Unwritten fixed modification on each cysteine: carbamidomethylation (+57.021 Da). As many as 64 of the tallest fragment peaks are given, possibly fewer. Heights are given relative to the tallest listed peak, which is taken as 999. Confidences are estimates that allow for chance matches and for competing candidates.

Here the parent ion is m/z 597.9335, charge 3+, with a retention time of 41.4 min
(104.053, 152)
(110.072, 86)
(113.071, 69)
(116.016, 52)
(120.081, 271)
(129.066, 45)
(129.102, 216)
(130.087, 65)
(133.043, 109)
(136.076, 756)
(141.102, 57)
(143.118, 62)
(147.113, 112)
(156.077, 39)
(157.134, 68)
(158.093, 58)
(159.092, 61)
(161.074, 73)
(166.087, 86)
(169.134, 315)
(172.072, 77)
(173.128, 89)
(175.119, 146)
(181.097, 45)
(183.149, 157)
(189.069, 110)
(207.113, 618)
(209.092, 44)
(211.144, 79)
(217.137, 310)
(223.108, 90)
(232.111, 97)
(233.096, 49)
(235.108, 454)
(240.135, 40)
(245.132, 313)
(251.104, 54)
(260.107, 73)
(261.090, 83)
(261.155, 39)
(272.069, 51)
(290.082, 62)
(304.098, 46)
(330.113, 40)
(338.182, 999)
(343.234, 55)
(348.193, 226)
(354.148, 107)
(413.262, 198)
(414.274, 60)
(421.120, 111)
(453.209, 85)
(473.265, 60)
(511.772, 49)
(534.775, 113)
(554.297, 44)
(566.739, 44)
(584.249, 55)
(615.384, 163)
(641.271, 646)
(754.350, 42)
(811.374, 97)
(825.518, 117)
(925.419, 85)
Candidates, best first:
1. AYLMECVNGIGMDYR | 0.99
Elemental formula: C76H118N20O24S3; Monoisotopic mass: 1790.7790 Da; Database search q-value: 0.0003; Protein match: Plasminogen (LOC106571394, A0A1S3MAB2); Protein positions: 98-112; Residues the ladder does not order: A1-Y2, M4-V7
Fragment assignments:
ion	m/z
imm M	104.053
imm C(cam)	133.043
imm Y	136.076
y1-NH3	158.093
internal GM-CO	161.074
internal NG	172.072
y1	175.119
internal GM	189.069
a2	207.113
internal LM-CO	217.137
internal CV-CO	232.111
internal ME-CO	233.096
b2	235.108
internal LM	245.132
internal CV	260.107
internal ME	261.090
internal EC-H2O	272.069
internal EC	290.082
internal GMD	304.098
y2	338.182
b3	348.193
internal MEC	421.120
y3	453.209
y4	584.249
y5	641.271
y6	754.350
y7	811.374
y8	925.419

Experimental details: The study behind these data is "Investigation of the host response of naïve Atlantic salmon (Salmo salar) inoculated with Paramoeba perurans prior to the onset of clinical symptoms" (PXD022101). Sample organism: Salmo salar. Conditions of this sample: material: blood serum. The sample was digested using trypsin. The measurements used Q Exactive as the mass spectrometer and HCD for fragmentation.